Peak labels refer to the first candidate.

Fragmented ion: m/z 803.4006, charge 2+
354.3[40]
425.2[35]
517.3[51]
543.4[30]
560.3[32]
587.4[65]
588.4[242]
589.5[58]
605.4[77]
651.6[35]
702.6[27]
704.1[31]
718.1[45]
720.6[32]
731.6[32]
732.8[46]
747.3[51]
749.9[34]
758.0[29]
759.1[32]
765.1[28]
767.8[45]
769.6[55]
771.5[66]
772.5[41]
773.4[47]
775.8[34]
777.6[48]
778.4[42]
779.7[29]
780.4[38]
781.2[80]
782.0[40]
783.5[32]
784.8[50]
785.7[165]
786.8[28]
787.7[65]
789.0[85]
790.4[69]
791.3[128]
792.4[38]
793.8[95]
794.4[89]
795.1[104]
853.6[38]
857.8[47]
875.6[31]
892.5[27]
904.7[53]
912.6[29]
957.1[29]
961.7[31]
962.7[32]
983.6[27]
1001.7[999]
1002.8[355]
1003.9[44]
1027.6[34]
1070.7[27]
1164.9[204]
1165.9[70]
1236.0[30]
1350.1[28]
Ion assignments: 354.3: b5-NH3, 425.2: b6-NH3, 587.4: b7-H2O, 588.4: b7-NH3, 589.5: b7-NH3 M+1, 605.4: b7, 702.6: b8, 794.4: precursor-H2O 2+, 904.7: y8, 1001.7: y9, 1002.8: y9 M+1, 1027.6: b11, 1164.9: y10, 1165.9: y10 M+1
Candidate sequences:
  AANGGAYPPDLSLMTK, confident, 99%
Mods: none
Calculated mass: 1604.7868 Da
Intensity explained: 50%
Backbone bonds with an ion: 4 of 15
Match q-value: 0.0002
Precursor neutral mass: 1604.787 Da
Residues the ladder does not order: A1-A6, P9-L11, S12-K16

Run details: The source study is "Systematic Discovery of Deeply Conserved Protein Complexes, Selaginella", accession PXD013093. The specimen is from Selaginella moellendorffii. Recorded for this sample: run type: fraction series; material: green tissue; extract: native protein extract, size exclusion chromatography; fraction: SEC fraction 05. The protein sample was treated with trypsin for digestion. Note that the instrument was Orbitrap Fusion Lumos. The fragment scans are low resolution (about ±0.5 m/z).